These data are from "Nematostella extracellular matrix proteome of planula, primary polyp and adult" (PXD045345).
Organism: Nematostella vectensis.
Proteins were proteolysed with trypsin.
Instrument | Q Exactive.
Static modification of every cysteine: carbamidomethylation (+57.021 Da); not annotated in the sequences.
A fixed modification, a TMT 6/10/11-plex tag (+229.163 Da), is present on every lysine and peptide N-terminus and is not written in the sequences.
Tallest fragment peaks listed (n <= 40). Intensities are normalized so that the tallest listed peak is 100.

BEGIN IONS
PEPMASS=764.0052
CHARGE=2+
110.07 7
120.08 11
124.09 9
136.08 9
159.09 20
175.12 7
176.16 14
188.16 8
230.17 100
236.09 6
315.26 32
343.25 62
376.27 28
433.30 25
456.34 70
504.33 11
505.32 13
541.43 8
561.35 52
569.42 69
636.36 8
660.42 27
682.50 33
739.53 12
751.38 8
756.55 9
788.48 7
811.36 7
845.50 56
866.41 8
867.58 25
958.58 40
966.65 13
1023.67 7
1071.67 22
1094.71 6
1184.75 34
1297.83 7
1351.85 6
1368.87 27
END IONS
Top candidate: ILLLGQVGAGK (confidence 0.99)
Modified residues: only the fixed ones; Calculated monoisotopic mass: 1525.9961 Da; Precursor error: -0.2 ppm; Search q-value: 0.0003; Protein: G domain-containing protein (NEMVEDRAFT_v1g198845, A7RLH3); Observed mass: 1525.996 Da
Ions assigned: whole tag 230.17, b2 456.34, b3 569.42, b1 343.25, y7 845.50, y4 561.35, y8 958.58, y10 1184.75, b4 682.50, a1 315.26, y1 376.27, y5 660.42, b6 867.58, y2 433.30, y9 1071.67, b7 966.65, b5 739.53, y3 504.33, a3 541.43, b8 1023.67, y6 788.48, b9 1094.71